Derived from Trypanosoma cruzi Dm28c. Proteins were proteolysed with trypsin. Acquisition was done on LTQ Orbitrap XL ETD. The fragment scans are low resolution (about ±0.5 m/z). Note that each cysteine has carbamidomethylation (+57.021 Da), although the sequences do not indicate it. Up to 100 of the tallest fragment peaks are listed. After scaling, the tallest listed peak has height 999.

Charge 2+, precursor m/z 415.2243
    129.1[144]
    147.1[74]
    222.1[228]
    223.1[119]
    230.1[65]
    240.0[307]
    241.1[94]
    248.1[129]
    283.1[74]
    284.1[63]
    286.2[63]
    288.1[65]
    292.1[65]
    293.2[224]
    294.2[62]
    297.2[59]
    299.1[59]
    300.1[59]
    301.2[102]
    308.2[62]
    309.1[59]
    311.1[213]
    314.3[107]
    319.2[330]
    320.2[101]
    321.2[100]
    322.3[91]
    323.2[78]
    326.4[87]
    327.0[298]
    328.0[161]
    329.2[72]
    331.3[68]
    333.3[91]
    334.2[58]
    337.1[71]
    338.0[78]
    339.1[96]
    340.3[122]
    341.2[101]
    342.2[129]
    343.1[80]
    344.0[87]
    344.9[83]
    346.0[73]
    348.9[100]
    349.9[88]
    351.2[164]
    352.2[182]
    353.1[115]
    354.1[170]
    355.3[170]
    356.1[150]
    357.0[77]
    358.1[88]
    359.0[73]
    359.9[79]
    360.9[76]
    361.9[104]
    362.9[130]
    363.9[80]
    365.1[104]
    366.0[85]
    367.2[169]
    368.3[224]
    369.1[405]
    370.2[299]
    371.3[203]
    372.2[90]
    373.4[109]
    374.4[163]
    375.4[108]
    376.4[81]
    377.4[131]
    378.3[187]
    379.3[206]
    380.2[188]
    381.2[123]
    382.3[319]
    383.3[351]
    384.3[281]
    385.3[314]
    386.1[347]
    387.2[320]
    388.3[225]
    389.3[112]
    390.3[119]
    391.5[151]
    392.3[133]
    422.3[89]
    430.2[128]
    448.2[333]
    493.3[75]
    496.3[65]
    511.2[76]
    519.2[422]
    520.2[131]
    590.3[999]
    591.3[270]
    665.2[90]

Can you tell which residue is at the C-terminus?
Lysine, symbol K.

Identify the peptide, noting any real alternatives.
(pyro)-QKAAEATK
Probability correct: 0.99

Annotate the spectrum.
- y1, 147.1
- y2, 248.1
- y3, 319.2
- y4, 448.2
- y5, 519.2
- y6, 590.3
- b2, 240.0
- b3, 311.1
- b4, 382.3
- b5, 511.2
- y1-H2O, 129.1
- y2-H2O, 230.1
- y4-H2O, 430.2
- b2-H2O, 222.1
- b3-H2O, 293.2
- b5-H2O, 493.3
- a3, 283.1
- y5 13C, 520.2
- y6 13C, 591.3